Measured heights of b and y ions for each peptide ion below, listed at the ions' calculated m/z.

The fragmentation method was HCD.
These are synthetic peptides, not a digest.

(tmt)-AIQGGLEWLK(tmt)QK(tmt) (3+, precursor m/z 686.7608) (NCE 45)
(301.207;100) = b(1)+
(376.276;36) = y(1)+
(414.291;45) = b(2)+
(487.842;5) = y(4)++
(504.334;34) = y(2)+
(542.350;27) = b(3)+
(580.881;7) = y(5)++
(599.371;13) = b(4)+
(645.403;3) = y(6)++
(656.393;40) = b(5)+
(730.456;2) = y(8)++
(758.966;4) = y(9)++
(769.477;24) = b(6)+
(777.974;4) = b(10)++
(822.995;3) = y(10)++
(861.592;16) = y(3)+
(879.538;1) = y(11)++
(898.520;44) = b(7)+
(974.676;9) = y(4)+
(1084.599;13) = b(8)+
(1160.756;5) = y(5)+
(1197.683;6) = b(9)+
(1289.798;3) = y(6)+
(1516.925;3) = y(9)+

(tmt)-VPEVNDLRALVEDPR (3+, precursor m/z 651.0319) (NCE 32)
(175.119;5) = y(1)+
(272.172;100) = y(2)+
(329.239;15) = b(1)+
(534.812;2) = y(9)++
(555.334;1) = b(3)+
(782.948;1) = b(12)++
(840.462;65) = b(13)++
(883.472;7) = b(6)+

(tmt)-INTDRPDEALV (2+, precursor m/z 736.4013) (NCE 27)
(118.086;1) = y(1)+
(231.170;5) = y(2)+
(343.254;24) = b(1)+
(415.240;8) = b(5)++
(457.297;4) = b(2)+
(521.280;100) = b(7)++
(558.345;3) = b(3)+
(585.801;34) = b(8)++
(621.320;25) = b(9)++
(643.330;7) = y(6)+
(673.372;44) = b(4)+
(677.862;90) = b(10)++
(799.431;32) = y(7)+
(829.473;5) = b(5)+
(1015.505;2) = y(9)+
(1129.548;11) = y(10)+

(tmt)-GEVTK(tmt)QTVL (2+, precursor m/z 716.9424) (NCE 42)
(132.102;1) = y(1)+
(231.170;31) = y(2)+
(287.192;24) = b(1)+
(416.234;100) = b(2)+
(487.308;73) = b(5)++
(515.303;55) = b(3)+
(551.337;71) = b(6)++
(601.861;76) = b(7)++
(616.350;39) = b(4)+
(651.395;19) = b(8)++
(918.582;16) = y(6)+
(1101.667;5) = b(6)+
(1146.693;8) = y(8)+

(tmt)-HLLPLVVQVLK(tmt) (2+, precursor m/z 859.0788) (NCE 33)
(367.229;39) = b(1)+
(376.276;21) = y(1)+
(402.271;3) = b(5)++
(451.805;2) = b(6)++
(480.313;63) = b(2)+
(489.360;17) = y(2)+
(501.339;3) = b(7)++
(588.428;11) = y(3)+
(593.397;100) = b(3)+
(716.487;13) = y(4)+
(803.534;5) = b(5)+
(815.555;15) = y(5)+
(902.602;10) = b(6)+
(914.624;8) = y(6)+
(1001.671;6) = b(7)+
(1027.708;2) = y(7)+
(1124.760;84) = y(8)+
(1129.729;4) = b(8)+
(1228.798;3) = b(9)+
(1237.844;17) = y(9)+
(1341.882;3) = b(10)+
(1350.929;12) = y(10)+

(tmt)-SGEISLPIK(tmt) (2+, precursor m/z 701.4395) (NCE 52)
(317.202;17) = b(1)+
(374.224;21) = b(2)+
(376.276;42) = y(1)+
(489.360;8) = y(2)+
(503.266;100) = b(3)+
(586.413;25) = y(3)+
(616.350;31) = b(4)+
(699.497;2) = y(4)+
(703.382;29) = b(5)+
(816.466;3) = b(6)+

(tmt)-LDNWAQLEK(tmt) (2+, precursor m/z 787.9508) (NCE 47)
(343.254;42) = b(1)+
(376.276;47) = y(1)+
(458.281;100) = b(2)+
(505.318;16) = y(2)+
(572.324;51) = b(3)+
(618.402;9) = y(3)+
(746.461;3) = y(4)+
(758.403;18) = b(4)+
(817.498;4) = y(5)+
(829.441;12) = b(5)+
(957.499;6) = b(6)+

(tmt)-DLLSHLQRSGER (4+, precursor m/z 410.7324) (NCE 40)
(175.119;45) = y(1)+
(328.177;8) = y(8)+++
(345.197;100) = b(1)+
(361.183;4) = y(3)+
(366.691;8) = y(6)++
(423.233;35) = y(7)++
(448.215;9) = y(4)+
(458.281;58) = b(2)+
(491.762;14) = y(8)++
(535.279;19) = y(9)++
(571.365;15) = b(3)+
(591.821;5) = y(10)++
(658.397;8) = b(4)+